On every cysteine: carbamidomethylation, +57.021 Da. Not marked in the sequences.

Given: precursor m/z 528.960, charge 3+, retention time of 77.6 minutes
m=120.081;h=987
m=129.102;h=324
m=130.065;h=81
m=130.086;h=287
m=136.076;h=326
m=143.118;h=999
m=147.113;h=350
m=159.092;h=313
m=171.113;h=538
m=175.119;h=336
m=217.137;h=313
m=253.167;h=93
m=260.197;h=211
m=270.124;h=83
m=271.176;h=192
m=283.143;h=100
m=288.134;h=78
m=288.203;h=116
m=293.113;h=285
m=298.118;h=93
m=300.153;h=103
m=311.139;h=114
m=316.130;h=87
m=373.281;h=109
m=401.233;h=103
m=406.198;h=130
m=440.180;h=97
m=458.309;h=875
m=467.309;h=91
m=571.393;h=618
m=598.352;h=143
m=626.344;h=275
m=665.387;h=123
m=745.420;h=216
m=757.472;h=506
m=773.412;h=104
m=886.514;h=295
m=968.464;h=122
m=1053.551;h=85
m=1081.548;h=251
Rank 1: MIRPQFFYELLK (prob. 99%)
Mods: none
Elemental formula: C77H117N17O17S
Calculated monoisotopic mass: 1583.8534 Da
Share of listed intensity explained: 39%
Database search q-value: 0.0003
Observed mass: 1583.858 Da
Order taken from the database: M1-R3, P4-Q5, Y8-E9
Peak assignments:
| m/z | ion |
|---|---|
| 120.081 | imm(F) |
| 147.113 | y1 |
| 136.076 | imm(Y) |
| 129.102 | y1-H2O |
| 217.137 | a2 |
| 130.086 | y1-NH3 |
| 626.344 | b5 |
| 745.420 | a6 |
| 260.197 | y2 |
| 598.352 | a5 |
| 406.198 | internal-YEL |
| 665.387 | y5 |
| 373.281 | y3 |
| 773.412 | b6 |
| 401.233 | b3 |
| 440.180 | internal-FYE |

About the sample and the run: The biological source of the sample is Treponema denticola ATCC 35405. Sample conditions: strain: ATCC 35405. The digestion used trypsin. Which instrument and fragmentation? Q Exactive and HCD.